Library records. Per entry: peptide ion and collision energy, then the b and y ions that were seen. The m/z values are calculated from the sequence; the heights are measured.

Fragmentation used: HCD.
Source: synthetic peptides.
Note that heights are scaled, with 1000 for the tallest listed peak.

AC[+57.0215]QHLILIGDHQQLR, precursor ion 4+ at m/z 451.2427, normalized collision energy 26
175.119=79 y1
232.075=144 b2
249.100=166 b4^2
272.664=6 y4^2
288.203=40 y2
305.642=96 b5^2
322.842=21 y8^3
341.193=277 y5^2
360.134=23 b3
360.537=20 y9^3
362.184=125 b6^2
398.231=5 y10^3
398.707=68 y6^2
416.262=123 y3
427.217=623 y7^2
481.612=212 y12^3
483.759=860 y8^2
497.193=250 b4
524.299=98 y13^3
540.301=884 y9^2
544.320=281 y4
577.642=1000 y14^3
596.844=374 y10^2
610.277=316 b5
653.385=209 y11^2
681.379=129 y5
721.915=137 y12^2
723.361=214 b6
796.406=40 y6
836.445=105 b7
853.427=306 y7
966.512=78 y8
1079.596=34 y9

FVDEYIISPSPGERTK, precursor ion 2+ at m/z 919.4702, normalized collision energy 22
404.262=57 y3
491.214=80 b4
654.277=322 b5
674.367=83 y12^2
687.378=272 y6
738.888=354 y13^2
767.361=573 b6
796.402=221 y14^2
871.463=886 y8
880.445=375 b7
958.495=1000 y9
967.477=242 b8
1071.579=587 y10
1184.663=238 y11

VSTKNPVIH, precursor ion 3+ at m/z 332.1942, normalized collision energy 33
156.077=1000 y1
187.108=25 b2
233.145=46 y4^2
269.161=314 y2
354.214=26 y6^2
368.229=41 y3
404.737=7 y7^2
448.253=10 y8^2
465.282=194 y4
530.293=27 b5
579.325=70 y5
627.346=12 b6
707.420=22 y6

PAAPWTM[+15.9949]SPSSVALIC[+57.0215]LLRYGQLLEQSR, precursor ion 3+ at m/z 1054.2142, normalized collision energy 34
169.097=339 b2
175.119=129 y1
240.134=225 b3
262.151=24 y2
337.187=62 b4
390.210=97 y3
519.252=18 y4
523.266=35 b5
624.314=31 b6
632.336=29 y5
818.435=52 y13^2
874.977=28 y14^2
930.500=40 y8
931.519=63 y15^2
967.038=99 y16^2
1016.572=96 y17^2
1060.088=84 y18^2
1093.564=51 y9
1103.604=74 y19^2
1152.131=1000 y20^2
1195.647=580 y21^2
1269.164=205 y22^2
1319.688=255 y23^2
1412.728=100 y24^2
1461.254=121 y25^2

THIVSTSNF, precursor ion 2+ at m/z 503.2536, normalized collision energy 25
166.086=1000 y1
239.114=123 b2
280.129=202 y2
352.198=226 b3
451.266=411 b4
538.298=161 b5
639.346=251 b6
726.378=183 b7
840.421=439 b8

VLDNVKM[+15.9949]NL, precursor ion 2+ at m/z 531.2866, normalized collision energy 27
132.102=39 y1
213.160=453 b2
246.145=42 y2
328.187=120 b3
367.697=6 y6^2
393.180=58 y3
408.718=9 b7^2
425.210=18 y7^2
442.230=93 b4
465.739=59 b8^2
481.752=80 y8^2
521.275=293 y4
541.298=92 b5
620.344=103 y5
669.393=25 b6
734.387=190 y6
816.428=61 b7
849.413=1000 y7
930.471=99 b8
962.498=208 y8

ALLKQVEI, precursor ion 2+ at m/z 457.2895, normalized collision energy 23
132.102=685 y1
185.128=483 b2
261.145=109 y2
298.213=64 b3
327.221=31 b6^2
365.229=43 y6^2
391.742=209 b7^2
421.771=28 y7^2
426.307=47 b4
488.271=25 y4
554.366=167 b5
616.366=193 y5
653.434=555 b6
729.451=704 y6
782.477=1000 b7

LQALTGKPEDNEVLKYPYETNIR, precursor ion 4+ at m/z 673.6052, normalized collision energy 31
175.119=92 y1
242.150=926 b2
313.187=451 b3
446.730=273 y7^2
503.294=103 y4
527.282=24 b10^2
528.261=245 y8^2
592.309=124 y9^2
628.311=33 y15^3
632.336=112 y5
648.851=77 y10^2
660.662=88 y16^3
698.385=87 y11^2
722.367=121 y18^3
756.050=215 y19^3
793.745=156 y20^3
795.400=129 y6
817.424=704 y21^3
819.928=76 y13^2
877.441=41 y14^2
892.452=1000 y7
990.489=469 y16^2
1055.516=468 y8
1083.047=50 y18^2
1133.571=55 y19^2
1183.611=113 y9
1296.695=63 y10

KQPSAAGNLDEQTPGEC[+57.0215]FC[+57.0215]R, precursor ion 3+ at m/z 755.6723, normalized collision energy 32
175.119=62 y1
257.161=12 b2
335.150=36 y2
377.696=12 b8^2
463.186=592 y7^2
482.218=41 y3
491.751=19 b10^2
512.283=35 b5
513.710=55 y8^2
556.273=30 b11^2
583.320=48 b6
620.302=27 b12^2
642.249=104 y4
670.826=46 b13^2
754.384=50 b8
771.291=57 y5
828.313=192 y6
867.468=36 b9
925.365=1000 y7
1026.413=139 y8
1111.538=37 b11
1154.472=31 y9
1239.596=20 b12
1283.514=26 y10
1340.644=37 b13
1398.541=16 y11

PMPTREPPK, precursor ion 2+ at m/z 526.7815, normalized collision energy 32
147.113=140 y1
229.101=227 b2
244.166=61 y2
341.218=140 y3
412.735=434 y7^2
478.255=134 y8^2
712.345=94 b6
727.410=39 y6
824.462=1000 y7
955.503=107 y8

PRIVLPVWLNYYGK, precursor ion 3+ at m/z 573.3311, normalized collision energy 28
147.113=30 y1
204.134=88 y2
233.660=22 b4^2
290.202=80 b5^2
338.729=1000 b6^2
367.198=102 y3
367.245=15 b3
379.198=43 y6^2
388.263=57 b7^2
466.314=122 b4
472.237=135 y7^2
481.303=160 b8^2
530.261=108 y4
537.845=48 b9^2
570.298=123 y9^2
579.398=726 b5
594.866=11 b10^2
644.304=508 y5
676.374=11 y11^2
676.398=11 b11^2
757.388=449 y6
775.519=721 b7
786.440=11 b13^2
943.467=486 y7
961.598=158 b8
1042.536=49 y8
1139.588=30 y9

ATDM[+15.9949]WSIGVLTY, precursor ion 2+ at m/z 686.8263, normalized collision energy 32
173.092=80 b2
182.081=797 y1
283.129=1000 y2
288.119=71 b3
396.213=105 y3
435.154=113 b4
621.234=108 b5
821.350=95 b7
878.371=260 b8
977.440=212 b9